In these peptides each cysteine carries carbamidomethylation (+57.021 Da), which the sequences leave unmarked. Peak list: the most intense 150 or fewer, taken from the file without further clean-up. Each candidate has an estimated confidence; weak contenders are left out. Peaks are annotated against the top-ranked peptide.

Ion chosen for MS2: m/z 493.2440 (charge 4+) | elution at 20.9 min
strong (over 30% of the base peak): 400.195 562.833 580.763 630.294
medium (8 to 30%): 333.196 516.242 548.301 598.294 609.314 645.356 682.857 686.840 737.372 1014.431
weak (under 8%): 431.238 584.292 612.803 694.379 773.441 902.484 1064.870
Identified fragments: 516.242 y7++ | 580.763 y8++ +E | 630.294 y9++ +V | 686.840 y10++ +L | 737.372 y11++ +T | 400.195 b4 | 598.294 b6 +PT
Best match: RGEGPTLVECETYRFR
Probability: 90%
Mods: only the fixed ones | Elemental formula: C84H132N26O27S | Precursor mass error: -0.4 ppm | Intensity explained: 67% | Order not shown by the fragments: R1-G4, C10-R16

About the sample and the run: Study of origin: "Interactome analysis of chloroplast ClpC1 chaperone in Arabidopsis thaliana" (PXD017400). The sample comes from Arabidopsis thaliana. Recorded for this sample: material: rosette leaf, StrepTactin affinity eluate. Cleavage enzyme: trypsin. MS used: Q Exactive.